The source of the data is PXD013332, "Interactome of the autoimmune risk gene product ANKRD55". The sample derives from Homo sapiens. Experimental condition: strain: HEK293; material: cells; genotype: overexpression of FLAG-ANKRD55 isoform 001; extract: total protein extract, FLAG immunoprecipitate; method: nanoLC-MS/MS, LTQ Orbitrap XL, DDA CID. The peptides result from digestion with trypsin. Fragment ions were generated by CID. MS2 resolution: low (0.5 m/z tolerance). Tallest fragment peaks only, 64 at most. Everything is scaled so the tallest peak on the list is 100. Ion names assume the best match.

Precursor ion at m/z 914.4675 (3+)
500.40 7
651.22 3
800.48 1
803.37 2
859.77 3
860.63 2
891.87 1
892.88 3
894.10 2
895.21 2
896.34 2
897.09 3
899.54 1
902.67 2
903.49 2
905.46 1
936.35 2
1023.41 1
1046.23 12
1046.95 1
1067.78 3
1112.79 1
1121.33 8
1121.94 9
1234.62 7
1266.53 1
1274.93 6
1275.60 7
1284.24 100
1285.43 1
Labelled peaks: y4 at 500.40 | y5 at 651.22 | b15++ at 859.77 | b18++ at 1046.23 | b19++ at 1121.94 | b21++ at 1234.62 | b22++ at 1284.24
Call: DNTIEHLLPLFLAQLKDEC(+47.98)PEVR (40%)
Precursor neutral mass: 2740.381 Da